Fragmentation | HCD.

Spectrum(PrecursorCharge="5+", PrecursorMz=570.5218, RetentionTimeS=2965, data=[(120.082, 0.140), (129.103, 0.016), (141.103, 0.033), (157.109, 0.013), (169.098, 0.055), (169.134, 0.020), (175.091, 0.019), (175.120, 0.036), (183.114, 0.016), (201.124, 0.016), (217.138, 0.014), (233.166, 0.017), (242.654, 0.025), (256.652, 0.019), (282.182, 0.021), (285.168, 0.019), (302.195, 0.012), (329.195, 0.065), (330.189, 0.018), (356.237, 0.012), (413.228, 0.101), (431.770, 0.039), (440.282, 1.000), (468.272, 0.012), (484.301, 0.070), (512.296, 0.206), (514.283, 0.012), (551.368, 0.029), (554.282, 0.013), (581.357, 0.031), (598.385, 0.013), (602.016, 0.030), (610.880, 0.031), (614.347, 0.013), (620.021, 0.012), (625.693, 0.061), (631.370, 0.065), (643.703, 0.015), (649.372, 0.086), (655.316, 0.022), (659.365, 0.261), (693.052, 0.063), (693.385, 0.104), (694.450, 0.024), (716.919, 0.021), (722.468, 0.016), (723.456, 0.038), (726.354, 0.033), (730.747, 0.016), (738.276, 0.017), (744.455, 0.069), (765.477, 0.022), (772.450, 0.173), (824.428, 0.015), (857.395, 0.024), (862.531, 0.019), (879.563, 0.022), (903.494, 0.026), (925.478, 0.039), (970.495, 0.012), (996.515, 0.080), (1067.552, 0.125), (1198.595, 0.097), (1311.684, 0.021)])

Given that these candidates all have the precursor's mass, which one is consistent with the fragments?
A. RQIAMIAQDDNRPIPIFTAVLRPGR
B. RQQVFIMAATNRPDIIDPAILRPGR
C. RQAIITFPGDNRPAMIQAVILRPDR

RQQVFIMAATNRPDIIDPAILRPGR (B). Matched b and y fragment ions: 4 for A, 21 for B and 2 for C.

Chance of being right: 0.99
Assigned peaks: 175.120 -> y1; 329.195 -> y3; 598.385 -> y5; 356.237 -> y6^2; 879.563 -> y8; 440.282 -> y8^2; 610.880 -> y11^2; 716.919 -> y13^2; 602.016 -> y16^3; 625.693 -> y17^3; 649.372 -> y18^3; 693.052 -> y19^3; 730.747 -> y20^3; 285.168 -> b2; 413.228 -> b3; 512.296 -> b4; 256.652 -> b4^2; 659.365 -> b5; 330.189 -> b5^2; 772.450 -> b6; 903.494 -> b7; 157.109 -> y1-H2O; 468.272 -> y4-NH3; 581.357 -> y5-NH3; 765.477 -> y7-NH3; 862.531 -> y8-NH3; 431.770 -> y8-NH3^2; 514.283 -> b9-H2O^2; 484.301 -> a4; 631.370 -> a5; 744.455 -> a6; 141.103 -> int(PA-CO); 169.098 -> int(PA); 282.182 -> int(PAI); 551.368 -> int(PAILR); 554.282 -> int(PDIID); 120.082 -> immonium F; 693.385 -> y19^3 13C